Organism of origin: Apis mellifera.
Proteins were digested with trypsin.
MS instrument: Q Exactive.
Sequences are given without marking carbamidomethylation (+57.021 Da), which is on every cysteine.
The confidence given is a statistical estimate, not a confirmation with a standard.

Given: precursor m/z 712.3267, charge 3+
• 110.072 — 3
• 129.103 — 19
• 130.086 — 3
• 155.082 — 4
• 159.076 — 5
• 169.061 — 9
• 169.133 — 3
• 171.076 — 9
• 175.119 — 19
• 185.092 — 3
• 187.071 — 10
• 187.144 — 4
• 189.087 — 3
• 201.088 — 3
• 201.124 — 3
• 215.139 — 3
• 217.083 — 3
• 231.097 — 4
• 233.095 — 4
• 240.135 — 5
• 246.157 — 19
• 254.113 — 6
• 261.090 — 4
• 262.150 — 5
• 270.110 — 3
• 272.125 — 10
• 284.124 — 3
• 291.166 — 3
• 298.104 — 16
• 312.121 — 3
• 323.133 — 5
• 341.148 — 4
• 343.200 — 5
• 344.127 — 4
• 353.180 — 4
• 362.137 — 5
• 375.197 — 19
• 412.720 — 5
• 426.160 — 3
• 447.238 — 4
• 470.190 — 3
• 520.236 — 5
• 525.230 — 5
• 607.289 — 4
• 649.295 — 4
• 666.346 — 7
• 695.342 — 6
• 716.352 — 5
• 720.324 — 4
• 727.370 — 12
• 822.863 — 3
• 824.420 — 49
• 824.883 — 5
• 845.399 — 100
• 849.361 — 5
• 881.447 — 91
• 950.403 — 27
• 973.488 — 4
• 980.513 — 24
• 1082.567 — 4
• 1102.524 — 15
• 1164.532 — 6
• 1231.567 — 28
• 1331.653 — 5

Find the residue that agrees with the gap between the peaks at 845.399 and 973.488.
They sit 128.089 apart, and that matches lysine (K) (residue mass 128.095).

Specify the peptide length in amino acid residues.
19 residues.

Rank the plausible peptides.
EGEATTDTVEEKPVEEESR
Conf.: 99%
Competing matches: -

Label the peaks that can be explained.
159.08 [a2], 169.06 [b2-H2O], 175.12 [y1], 187.07 [b2], 262.15 [y2], 298.10 [b3-H2O], 470.19 [b5-H2O], 520.24 [y4], 607.29 [y10-H2O^2], 716.35 [y12^2], 845.40 [y7], 973.49 [y8], 1102.52 [y9], 1231.57 [y10]

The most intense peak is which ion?
The ion y7 accounts for m/z 845.399: the last 7 residues (PVEEESR), charge 1+.

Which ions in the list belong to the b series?
b2.

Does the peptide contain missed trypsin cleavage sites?
Count: 0.

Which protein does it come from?
Plasminogen activator inhibitor 1 RNA-binding protein isoform X1 (409410, A0A7M7R632), residues 251 to 269.